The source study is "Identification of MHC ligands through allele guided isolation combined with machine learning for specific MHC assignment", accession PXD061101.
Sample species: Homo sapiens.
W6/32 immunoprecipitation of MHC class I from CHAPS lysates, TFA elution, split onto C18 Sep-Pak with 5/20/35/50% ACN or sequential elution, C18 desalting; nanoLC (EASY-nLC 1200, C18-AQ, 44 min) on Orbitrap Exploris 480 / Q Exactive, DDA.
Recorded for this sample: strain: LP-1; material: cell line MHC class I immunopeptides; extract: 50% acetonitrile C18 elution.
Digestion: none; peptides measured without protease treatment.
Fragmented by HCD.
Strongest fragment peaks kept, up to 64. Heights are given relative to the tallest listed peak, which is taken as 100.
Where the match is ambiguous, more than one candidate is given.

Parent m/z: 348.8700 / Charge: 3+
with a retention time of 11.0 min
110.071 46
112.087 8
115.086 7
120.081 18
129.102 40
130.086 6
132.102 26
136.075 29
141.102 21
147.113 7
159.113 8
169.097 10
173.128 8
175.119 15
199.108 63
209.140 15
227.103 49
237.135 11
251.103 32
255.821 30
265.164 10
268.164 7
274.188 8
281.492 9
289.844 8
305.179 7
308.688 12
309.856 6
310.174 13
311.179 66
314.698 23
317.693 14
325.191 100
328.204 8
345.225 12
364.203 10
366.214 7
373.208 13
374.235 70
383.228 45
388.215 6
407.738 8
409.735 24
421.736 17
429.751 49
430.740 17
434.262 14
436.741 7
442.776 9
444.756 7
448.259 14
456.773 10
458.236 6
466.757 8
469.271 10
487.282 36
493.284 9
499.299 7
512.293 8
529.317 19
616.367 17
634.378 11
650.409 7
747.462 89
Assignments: 132.102 y1; 366.214 y3; 650.409 y5; 747.462 y6; 374.235 y6++; 487.282 y8++; 325.191 y8+++; 169.097 b2; 429.751 y7-H2O++; 141.102 a2; 616.367 internal-PKRPH; 110.071 imm H; 112.087 imm R-NH3
Peptide call: APEPKRPHI
Conf.: firm
Also possible: none
Modifications: none
Molecular formula: C47H77N15O12
Calculated monoisotopic mass: 1043.5876 Da
Precursor error: +0.5 ppm
Share of listed intensity explained: 37%
Bonds covered: 6 of 8
Taxon: Homo sapiens
Observed mass: 1043.588 Da